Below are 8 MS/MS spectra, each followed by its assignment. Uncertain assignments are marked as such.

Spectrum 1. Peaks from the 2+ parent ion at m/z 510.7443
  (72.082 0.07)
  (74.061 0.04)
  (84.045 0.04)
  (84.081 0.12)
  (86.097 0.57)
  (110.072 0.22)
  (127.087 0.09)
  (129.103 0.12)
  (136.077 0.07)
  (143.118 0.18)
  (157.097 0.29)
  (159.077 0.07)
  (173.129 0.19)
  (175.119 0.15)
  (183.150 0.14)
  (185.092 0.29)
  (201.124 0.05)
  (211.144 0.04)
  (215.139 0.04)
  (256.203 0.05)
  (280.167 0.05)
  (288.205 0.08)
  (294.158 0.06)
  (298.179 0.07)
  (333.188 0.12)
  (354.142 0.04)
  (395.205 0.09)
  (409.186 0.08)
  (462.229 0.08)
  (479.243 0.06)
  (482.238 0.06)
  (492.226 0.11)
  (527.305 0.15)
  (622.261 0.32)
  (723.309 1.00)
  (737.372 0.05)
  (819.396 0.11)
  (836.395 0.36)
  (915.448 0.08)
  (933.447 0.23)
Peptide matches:
- SPITC(cam)E(cam)TR (50%)
Peak labels:
  (72.082 0.07) (?)
  (74.061 0.04) (immonium T)
  (84.045 0.04) (?)
  (84.081 0.12) (?)
  (86.097 0.57) (immonium L/I)
  (110.072 0.22) (?)
  (127.087 0.09) (?)
  (129.103 0.12) (?)
  (136.077 0.07) (?)
  (143.118 0.18) (?)
  (157.097 0.29) (a2)
  (159.077 0.07) (?)
  (173.129 0.19) (?)
  (175.119 0.15) (y1)
  (183.150 0.14) (PI-CO internal)
  (185.092 0.29) (b2)
  (201.124 0.05) (?)
  (211.144 0.04) (PI internal)
  (215.139 0.04) (IT internal)
  (256.203 0.05) (?)
  (280.167 0.05) (b3-H2O)
  (288.205 0.08) (?)
  (294.158 0.06) (?)
  (298.179 0.07) (b3)
  (333.188 0.12) (?)
  (354.142 0.04) (?)
  (395.205 0.09) (?)
  (409.186 0.08) (?)
  (462.229 0.08) (y3)
  (479.243 0.06) (?)
  (482.238 0.06) (?)
  (492.226 0.11) (?)
  (527.305 0.15) (?)
  (622.261 0.32) (y4)
  (723.309 1.00) (y5)
  (737.372 0.05) (?)
  (819.396 0.11) (?)
  (836.395 0.36) (y6)
  (915.448 0.08) (?)
  (933.447 0.23) (y7)

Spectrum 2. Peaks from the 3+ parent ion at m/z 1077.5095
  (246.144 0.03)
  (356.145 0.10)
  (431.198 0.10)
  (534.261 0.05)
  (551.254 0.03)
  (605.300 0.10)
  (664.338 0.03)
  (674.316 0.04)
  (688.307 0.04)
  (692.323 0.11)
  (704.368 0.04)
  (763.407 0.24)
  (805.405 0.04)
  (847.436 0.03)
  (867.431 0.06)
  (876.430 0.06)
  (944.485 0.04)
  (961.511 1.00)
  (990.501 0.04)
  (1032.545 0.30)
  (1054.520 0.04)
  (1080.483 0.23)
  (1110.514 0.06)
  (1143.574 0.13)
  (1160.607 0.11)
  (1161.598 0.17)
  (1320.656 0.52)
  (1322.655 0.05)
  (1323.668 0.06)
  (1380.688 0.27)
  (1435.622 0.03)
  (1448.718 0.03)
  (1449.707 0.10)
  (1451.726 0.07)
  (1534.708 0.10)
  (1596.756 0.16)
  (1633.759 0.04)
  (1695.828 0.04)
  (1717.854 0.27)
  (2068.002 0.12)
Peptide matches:
- HFYLSIDGM(ox)PEEVVFEPLNEYVAGSASGR isolated at M+1 (90%)
Peak labels:
  (246.144 0.03) (?)
  (356.145 0.10) (PEE internal)
  (431.198 0.10) (?)
  (534.261 0.05) (y6)
  (551.254 0.03) (?)
  (605.300 0.10) (y7)
  (664.338 0.03) (?)
  (674.316 0.04) (?)
  (688.307 0.04) (?)
  (692.323 0.11) (?)
  (704.368 0.04) (y8)
  (763.407 0.24) (?)
  (805.405 0.04) (?)
  (847.436 0.03) (?)
  (867.431 0.06) (y9)
  (876.430 0.06) (b7)
  (944.485 0.04) (?)
  (961.511 1.00) (?)
  (990.501 0.04) (?)
  (1032.545 0.30) (?)
  (1054.520 0.04) (?)
  (1080.483 0.23) (b9)
  (1110.514 0.06) (y11)
  (1143.574 0.13) (?)
  (1160.607 0.11) (?)
  (1161.598 0.17) (?)
  (1320.656 0.52) (y13)
  (1322.655 0.05) (?)
  (1323.668 0.06) (?)
  (1380.688 0.27) (?)
  (1435.622 0.03) (b12)
  (1448.718 0.03) (?)
  (1449.707 0.10) (y14)
  (1451.726 0.07) (?)
  (1534.708 0.10) (b13)
  (1596.756 0.16) (y15)
  (1633.759 0.04) (b14)
  (1695.828 0.04) (y16)
  (1717.854 0.27) (?)
  (2068.002 0.12) (?)

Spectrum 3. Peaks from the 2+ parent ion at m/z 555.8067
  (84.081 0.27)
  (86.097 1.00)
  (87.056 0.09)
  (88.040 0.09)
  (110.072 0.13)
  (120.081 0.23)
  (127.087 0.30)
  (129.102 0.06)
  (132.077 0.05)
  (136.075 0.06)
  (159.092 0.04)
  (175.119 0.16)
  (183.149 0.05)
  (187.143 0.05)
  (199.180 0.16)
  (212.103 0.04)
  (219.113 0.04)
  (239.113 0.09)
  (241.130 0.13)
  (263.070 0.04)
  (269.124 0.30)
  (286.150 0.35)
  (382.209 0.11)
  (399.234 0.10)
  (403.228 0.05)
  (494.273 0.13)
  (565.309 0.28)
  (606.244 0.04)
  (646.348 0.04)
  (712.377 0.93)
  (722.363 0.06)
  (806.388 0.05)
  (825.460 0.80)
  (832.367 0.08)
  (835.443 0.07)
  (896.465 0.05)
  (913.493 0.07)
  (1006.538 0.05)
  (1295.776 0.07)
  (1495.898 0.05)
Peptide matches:
- NK(carb)IFAAFTR (60%)
- (carb)-NKIFAAFTR (25%)
Peak labels for the first candidate:
  (84.081 0.27) (?)
  (86.097 1.00) (immonium L/I)
  (87.056 0.09) (a1)
  (88.040 0.09) (?)
  (110.072 0.13) (?)
  (120.081 0.23) (immonium F)
  (127.087 0.30) (?)
  (129.102 0.06) (?)
  (132.077 0.05) (?)
  (136.075 0.06) (?)
  (159.092 0.04) (?)
  (175.119 0.16) (y1)
  (183.149 0.05) (?)
  (187.143 0.05) (?)
  (199.180 0.16) (?)
  (212.103 0.04) (?)
  (219.113 0.04) (FA internal)
  (239.113 0.09) (?)
  (241.130 0.13) (?)
  (263.070 0.04) (?)
  (269.124 0.30) (b2-NH3)
  (286.150 0.35) (b2)
  (382.209 0.11) (b3-NH3)
  (399.234 0.10) (b3)
  (403.228 0.05) (?)
  (494.273 0.13) (y4)
  (565.309 0.28) (y5)
  (606.244 0.04) (?)
  (646.348 0.04) (?)
  (712.377 0.93) (y6)
  (722.363 0.06) (?)
  (806.388 0.05) (?)
  (825.460 0.80) (y7)
  (832.367 0.08) (?)
  (835.443 0.07) (b7)
  (896.465 0.05) (?)
  (913.493 0.07) (?)
  (1006.538 0.05) (?)
  (1295.776 0.07) (?)
  (1495.898 0.05) (?)

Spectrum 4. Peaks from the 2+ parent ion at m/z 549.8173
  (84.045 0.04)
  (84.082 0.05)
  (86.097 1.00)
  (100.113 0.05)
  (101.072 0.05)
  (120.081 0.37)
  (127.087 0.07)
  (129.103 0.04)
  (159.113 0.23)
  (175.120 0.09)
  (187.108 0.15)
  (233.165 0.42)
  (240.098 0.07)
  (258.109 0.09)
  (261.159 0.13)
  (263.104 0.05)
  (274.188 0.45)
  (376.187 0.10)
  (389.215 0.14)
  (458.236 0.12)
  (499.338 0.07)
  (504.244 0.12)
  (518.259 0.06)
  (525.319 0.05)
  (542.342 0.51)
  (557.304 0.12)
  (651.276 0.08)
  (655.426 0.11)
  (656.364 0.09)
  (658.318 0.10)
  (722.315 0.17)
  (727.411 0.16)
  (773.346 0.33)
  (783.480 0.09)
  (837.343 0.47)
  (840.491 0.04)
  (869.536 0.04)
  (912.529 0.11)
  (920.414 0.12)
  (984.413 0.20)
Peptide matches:
- SVEQLPK(carb)VR (90%)
Peak labels:
  (84.045 0.04) (immonium E-H2O)
  (84.082 0.05) (?)
  (86.097 1.00) (immonium L/I)
  (100.113 0.05) (?)
  (101.072 0.05) (immonium Q)
  (120.081 0.37) (?)
  (127.087 0.07) (?)
  (129.103 0.04) (?)
  (159.113 0.23) (a2)
  (175.120 0.09) (y1)
  (187.108 0.15) (b2)
  (233.165 0.42) (?)
  (240.098 0.07) (EQ-H2O internal)
  (258.109 0.09) (EQ internal)
  (261.159 0.13) (?)
  (263.104 0.05) (?)
  (274.188 0.45) (y2)
  (376.187 0.10) (?)
  (389.215 0.14) (?)
  (458.236 0.12) (?)
  (499.338 0.07) (?)
  (504.244 0.12) (?)
  (518.259 0.06) (?)
  (525.319 0.05) (y4-NH3)
  (542.342 0.51) (y4)
  (557.304 0.12) (?)
  (651.276 0.08) (?)
  (655.426 0.11) (y5)
  (656.364 0.09) (?)
  (658.318 0.10) (?)
  (722.315 0.17) (?)
  (727.411 0.16) (?)
  (773.346 0.33) (?)
  (783.480 0.09) (y6)
  (837.343 0.47) (?)
  (840.491 0.04) (?)
  (869.536 0.04) (?)
  (912.529 0.11) (y7)
  (920.414 0.12) (?)
  (984.413 0.20) (?)

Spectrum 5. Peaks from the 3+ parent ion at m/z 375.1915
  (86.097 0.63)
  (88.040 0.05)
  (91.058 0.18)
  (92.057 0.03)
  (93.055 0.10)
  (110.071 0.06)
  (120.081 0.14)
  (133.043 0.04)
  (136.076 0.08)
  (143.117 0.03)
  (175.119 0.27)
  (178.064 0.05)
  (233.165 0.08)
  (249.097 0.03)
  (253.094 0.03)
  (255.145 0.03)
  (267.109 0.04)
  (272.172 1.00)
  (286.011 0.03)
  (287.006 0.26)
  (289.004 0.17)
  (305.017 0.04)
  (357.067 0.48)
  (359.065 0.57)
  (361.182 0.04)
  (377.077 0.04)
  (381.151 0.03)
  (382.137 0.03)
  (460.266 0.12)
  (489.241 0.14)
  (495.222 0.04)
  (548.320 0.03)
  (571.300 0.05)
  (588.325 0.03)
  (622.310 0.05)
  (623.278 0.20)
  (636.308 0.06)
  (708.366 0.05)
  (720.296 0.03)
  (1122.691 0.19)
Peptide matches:
- IEHDAGLDPR isolated at M+1 (60%)
Peak labels:
  (86.097 0.63) (immonium L/I)
  (88.040 0.05) (immonium D)
  (91.058 0.18) (?)
  (92.057 0.03) (?)
  (93.055 0.10) (?)
  (110.071 0.06) (immonium H)
  (120.081 0.14) (?)
  (133.043 0.04) (?)
  (136.076 0.08) (?)
  (143.117 0.03) (?)
  (175.119 0.27) (y1)
  (178.064 0.05) (?)
  (233.165 0.08) (?)
  (249.097 0.03) (EH-H2O internal)
  (253.094 0.03) (HD internal)
  (255.145 0.03) (y2-NH3)
  (267.109 0.04) (EH internal)
  (272.172 1.00) (y2)
  (286.011 0.03) (?)
  (287.006 0.26) (?)
  (289.004 0.17) (?)
  (305.017 0.04) (?)
  (357.067 0.48) (?)
  (359.065 0.57) (?)
  (361.182 0.04) (?)
  (377.077 0.04) (?)
  (381.151 0.03) (HDAG internal)
  (382.137 0.03) (EHD internal)
  (460.266 0.12) (?)
  (489.241 0.14) (?)
  (495.222 0.04) (b4)
  (548.320 0.03) (?)
  (571.300 0.05) (?)
  (588.325 0.03) (?)
  (622.310 0.05) (?)
  (623.278 0.20) (b6)
  (636.308 0.06) (?)
  (708.366 0.05) (?)
  (720.296 0.03) (?)
  (1122.691 0.19) (?)

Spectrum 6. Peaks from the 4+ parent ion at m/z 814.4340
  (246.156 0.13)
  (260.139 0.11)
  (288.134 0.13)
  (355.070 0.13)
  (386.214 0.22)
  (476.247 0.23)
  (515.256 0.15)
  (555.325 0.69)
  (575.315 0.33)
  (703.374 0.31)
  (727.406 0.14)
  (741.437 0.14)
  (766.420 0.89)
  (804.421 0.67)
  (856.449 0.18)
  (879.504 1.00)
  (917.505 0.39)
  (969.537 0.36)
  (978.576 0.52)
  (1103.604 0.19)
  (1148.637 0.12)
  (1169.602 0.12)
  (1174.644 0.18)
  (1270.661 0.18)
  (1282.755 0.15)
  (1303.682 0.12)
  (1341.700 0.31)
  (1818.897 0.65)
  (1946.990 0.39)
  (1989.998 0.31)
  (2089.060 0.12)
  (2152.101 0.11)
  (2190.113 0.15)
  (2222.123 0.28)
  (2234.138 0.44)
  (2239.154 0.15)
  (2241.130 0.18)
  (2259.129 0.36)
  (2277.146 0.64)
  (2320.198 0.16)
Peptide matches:
- RADLVPNLVSTVK(carb)GYASHEASVLTQVTEAR (85%)
Peak labels:
  (246.156 0.13) (y2)
  (260.139 0.11) (?)
  (288.134 0.13) (?)
  (355.070 0.13) (?)
  (386.214 0.22) (?)
  (476.247 0.23) (y4)
  (515.256 0.15) (?)
  (555.325 0.69) (b5)
  (575.315 0.33) (y5)
  (703.374 0.31) (y6)
  (727.406 0.14) (?)
  (741.437 0.14) (?)
  (766.420 0.89) (b7)
  (804.421 0.67) (y7)
  (856.449 0.18) (?)
  (879.504 1.00) (b8)
  (917.505 0.39) (y8)
  (969.537 0.36) (?)
  (978.576 0.52) (b9)
  (1103.604 0.19) (y10)
  (1148.637 0.12) (b11-H2O)
  (1169.602 0.12) (b22++)
  (1174.644 0.18) (y11)
  (1270.661 0.18) (?)
  (1282.755 0.15) (?)
  (1303.682 0.12) (y12)
  (1341.700 0.31) (y25-H2O++)
  (1818.897 0.65) (y17)
  (1946.990 0.39) (?)
  (1989.998 0.31) (y18)
  (2089.060 0.12) (y19)
  (2152.101 0.11) (b20)
  (2190.113 0.15) (y20)
  (2222.123 0.28) (b21-NH3)
  (2234.138 0.44) (?)
  (2239.154 0.15) (b21)
  (2241.130 0.18) (?)
  (2259.129 0.36) (y21-H2O)
  (2277.146 0.64) (y21)
  (2320.198 0.16) (b22-H2O)

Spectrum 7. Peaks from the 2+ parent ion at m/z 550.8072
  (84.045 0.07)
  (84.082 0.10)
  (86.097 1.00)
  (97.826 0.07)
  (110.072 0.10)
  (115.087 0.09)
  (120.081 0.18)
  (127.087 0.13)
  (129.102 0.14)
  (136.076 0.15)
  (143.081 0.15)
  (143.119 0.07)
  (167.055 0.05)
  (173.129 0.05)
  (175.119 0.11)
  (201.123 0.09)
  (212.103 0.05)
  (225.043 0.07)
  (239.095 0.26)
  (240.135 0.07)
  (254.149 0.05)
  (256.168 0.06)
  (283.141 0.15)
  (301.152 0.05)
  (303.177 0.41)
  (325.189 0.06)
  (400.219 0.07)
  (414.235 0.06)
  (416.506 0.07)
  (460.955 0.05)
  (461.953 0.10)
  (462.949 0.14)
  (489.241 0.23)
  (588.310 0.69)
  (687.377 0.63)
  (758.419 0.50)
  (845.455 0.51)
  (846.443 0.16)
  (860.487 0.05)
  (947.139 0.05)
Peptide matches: no peptide assigned

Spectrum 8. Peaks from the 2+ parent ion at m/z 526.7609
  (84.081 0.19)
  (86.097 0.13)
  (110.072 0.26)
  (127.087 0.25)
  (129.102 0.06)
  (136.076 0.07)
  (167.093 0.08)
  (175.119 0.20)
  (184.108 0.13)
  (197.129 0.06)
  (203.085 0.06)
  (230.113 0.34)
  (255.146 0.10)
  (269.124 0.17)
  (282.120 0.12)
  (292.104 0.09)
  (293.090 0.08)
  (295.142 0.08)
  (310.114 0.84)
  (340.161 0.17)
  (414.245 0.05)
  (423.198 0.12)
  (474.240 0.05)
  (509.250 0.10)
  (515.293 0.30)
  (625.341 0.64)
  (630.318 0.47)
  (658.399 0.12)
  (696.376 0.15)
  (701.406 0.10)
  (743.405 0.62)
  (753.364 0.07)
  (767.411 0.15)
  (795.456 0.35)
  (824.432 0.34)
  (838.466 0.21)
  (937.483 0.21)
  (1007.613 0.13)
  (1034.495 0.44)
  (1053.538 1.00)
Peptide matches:
- DH(cam)LDATAPR (50%)
- D(cam)HLDATAPR (20%)
Peak labels for the first candidate:
  (84.081 0.19) (?)
  (86.097 0.13) (immonium L/I)
  (110.072 0.26) (immonium H)
  (127.087 0.25) (?)
  (129.102 0.06) (?)
  (136.076 0.07) (?)
  (167.093 0.08) (?)
  (175.119 0.20) (y1)
  (184.108 0.13) (?)
  (197.129 0.06) (?)
  (203.085 0.06) (?)
  (230.113 0.34) (?)
  (255.146 0.10) (y2-NH3)
  (269.124 0.17) (?)
  (282.120 0.12) (a2)
  (292.104 0.09) (b2-H2O)
  (293.090 0.08) (?)
  (295.142 0.08) (?)
  (310.114 0.84) (b2)
  (340.161 0.17) (?)
  (414.245 0.05) (?)
  (423.198 0.12) (b3)
  (474.240 0.05) (?)
  (509.250 0.10) (?)
  (515.293 0.30) (y5)
  (625.341 0.64) (?)
  (630.318 0.47) (y6)
  (658.399 0.12) (?)
  (696.376 0.15) (?)
  (701.406 0.10) (?)
  (743.405 0.62) (y7)
  (753.364 0.07) (?)
  (767.411 0.15) (?)
  (795.456 0.35) (?)
  (824.432 0.34) (?)
  (838.466 0.21) (?)
  (937.483 0.21) (y8)
  (1007.613 0.13) (?)
  (1034.495 0.44) (?)
  (1053.538 1.00) (?)

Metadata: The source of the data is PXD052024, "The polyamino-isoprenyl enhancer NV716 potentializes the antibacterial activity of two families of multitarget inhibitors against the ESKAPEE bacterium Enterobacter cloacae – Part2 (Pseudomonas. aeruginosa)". The sample was obtained from Pseudomonas aeruginosa BWHPSA046. Proteins were subjected to digestion with trypsin. Acquired on Q Exactive Plus. Note that fragments of known charge are reported as if singly charged.